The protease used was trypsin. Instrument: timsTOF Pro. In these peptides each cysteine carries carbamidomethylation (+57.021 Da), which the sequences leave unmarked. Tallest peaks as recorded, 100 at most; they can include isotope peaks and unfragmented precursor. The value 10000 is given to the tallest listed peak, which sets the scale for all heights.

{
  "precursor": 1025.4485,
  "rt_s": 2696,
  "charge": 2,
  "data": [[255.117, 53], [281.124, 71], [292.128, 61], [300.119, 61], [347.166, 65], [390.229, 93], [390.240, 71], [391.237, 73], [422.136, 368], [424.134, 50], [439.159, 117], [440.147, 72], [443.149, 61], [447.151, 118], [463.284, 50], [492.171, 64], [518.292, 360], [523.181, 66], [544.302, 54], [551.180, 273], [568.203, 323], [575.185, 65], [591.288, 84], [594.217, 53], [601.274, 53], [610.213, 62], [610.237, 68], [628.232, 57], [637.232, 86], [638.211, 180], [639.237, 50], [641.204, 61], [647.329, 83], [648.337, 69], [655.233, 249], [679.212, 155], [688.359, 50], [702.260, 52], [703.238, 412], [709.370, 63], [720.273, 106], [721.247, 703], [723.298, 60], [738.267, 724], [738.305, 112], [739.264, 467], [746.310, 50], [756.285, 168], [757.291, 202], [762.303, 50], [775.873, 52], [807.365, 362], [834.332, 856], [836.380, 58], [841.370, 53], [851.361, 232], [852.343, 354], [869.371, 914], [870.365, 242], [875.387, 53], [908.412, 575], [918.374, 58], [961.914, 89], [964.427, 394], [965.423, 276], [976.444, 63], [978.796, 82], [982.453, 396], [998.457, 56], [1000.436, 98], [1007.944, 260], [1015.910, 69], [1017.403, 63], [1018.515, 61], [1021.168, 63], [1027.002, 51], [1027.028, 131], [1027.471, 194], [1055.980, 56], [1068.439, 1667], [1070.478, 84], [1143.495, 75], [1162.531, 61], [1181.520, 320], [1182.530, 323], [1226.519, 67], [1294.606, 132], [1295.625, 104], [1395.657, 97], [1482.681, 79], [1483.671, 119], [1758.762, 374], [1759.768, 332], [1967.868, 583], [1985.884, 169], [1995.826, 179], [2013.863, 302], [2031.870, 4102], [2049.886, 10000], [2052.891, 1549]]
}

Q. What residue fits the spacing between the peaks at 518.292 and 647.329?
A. The distance between the peaks is 129.037, which fits the residue mass of glutamate (E), 129.043.

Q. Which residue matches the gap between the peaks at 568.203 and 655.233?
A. Delta = 87.030; match: serine (S) (residue mass 87.032).

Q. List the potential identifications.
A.
  QYM(+15.99)ESTLICTCEGASGVK	99%

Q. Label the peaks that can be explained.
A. 292.128: b2, 390.229: y4, 422.136: b3-NH3, 439.159: b3, 440.147: internal YM(+15.99)E, 518.292: y6, 551.180: b4-NH3, 568.203: b4, 637.232: b5-H2O, 638.211: b5-NH3, 647.329: y7, 648.337: y7 isotope, 655.233: b5, 738.267: b6-H2O, 739.264: b6-H2O isotope, 756.285: b6, 807.365: y8, 841.370: a7, 851.361: b7-H2O, 852.343: b7-NH3, 869.371: b7, 908.412: y9, 964.427: b8-H2O, 965.423: b8-H2O isotope, 982.453: b8, 1068.439: y10, 1181.520: y11, 1182.530: y11 isotope, 1226.519: b10-NH3, 1294.606: y12, 1395.657: y13, 1482.681: y14, 1758.762: y16, 1759.768: y16 isotope, 2049.886: p

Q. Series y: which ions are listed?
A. y4, y6, y7, y8, y9, y10, y11, y12, y13, y14 and y16.

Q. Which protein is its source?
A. Fibronectin (A0A8C2EHL3, Cyprinus carpio), residues 72 to 89; it is shared, with other genes numbering 25.

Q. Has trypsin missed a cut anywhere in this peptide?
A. None were missed.

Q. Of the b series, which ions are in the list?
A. b2, b3, b4, b5, b6, b7 and b8.